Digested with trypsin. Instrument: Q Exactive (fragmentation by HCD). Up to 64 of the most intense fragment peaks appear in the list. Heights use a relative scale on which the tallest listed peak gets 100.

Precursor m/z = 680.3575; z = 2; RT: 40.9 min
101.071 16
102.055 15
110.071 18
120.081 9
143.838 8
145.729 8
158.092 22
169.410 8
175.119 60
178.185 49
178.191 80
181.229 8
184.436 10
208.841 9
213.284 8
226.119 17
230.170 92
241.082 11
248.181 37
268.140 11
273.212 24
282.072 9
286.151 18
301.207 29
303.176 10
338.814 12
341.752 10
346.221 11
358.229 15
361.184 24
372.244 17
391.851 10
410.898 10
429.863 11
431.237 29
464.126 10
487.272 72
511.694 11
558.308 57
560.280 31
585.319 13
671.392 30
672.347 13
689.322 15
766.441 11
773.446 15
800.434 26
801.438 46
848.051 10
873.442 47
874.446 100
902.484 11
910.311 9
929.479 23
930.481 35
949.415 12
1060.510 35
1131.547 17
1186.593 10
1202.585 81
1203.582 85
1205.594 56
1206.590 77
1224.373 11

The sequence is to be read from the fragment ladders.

Precursor m/z 680.3575, charge 2+, neutral mass 1358.700 Da.

Beginning at water plus a proton (19.018), read the y ions from the C-terminus:
y1 175.119: +156.101 = R
y2 303.176: +128.057 = Q
y3 431.237: +128.061 = Q
y4 560.280: +129.043 = E
y5 689.322: +129.042 = E
y7 873.442: +184.120 = possibly A + L/I
From the last y ion up to MH+: 486.27 = possibly A + W, or C(+57.02) + P, or E + Q, after taking off the terminal +229.16

b ladder as read from the N-terminus, with a proton (1.007) as the base:
b1 301.207: +300.200 = A with the terminal +229.16
b2 372.244: +71.037 = A
b3 487.272: +115.028 = D
b4 558.308: +71.036 = A
b5 671.392: +113.084 = L/I
b6 800.434: +129.042 = E
b7 929.479: +129.045 = E
Gap between the last b ion and the whole peptide (MH+, less water): 412.22 = a gap that this step does not resolve

The matching sequence is [TMT6plex]-AADALEEQQR, which has a calculated mass of 1358.699 Da. Caveat: nothing in these steps tells L from I.

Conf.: secure, 99%
Peak assignments:
* 230.170 = intact tag
* 487.272 = b3
* 175.119 = y1
* 558.308 = b4
* 873.442 = y7
* 560.280 = y4
* 671.392 = b5
* 301.207 = b1
* 431.237 = y3
* 800.434 = b6
* 273.212 = a1
* 929.479 = b7
* 158.092 = y1-NH3
* 286.151 = y2-NH3
* 372.244 = b2
* 101.071 = immonium Q
* 102.055 = immonium E
* 689.322 = y5
* 303.176 = y2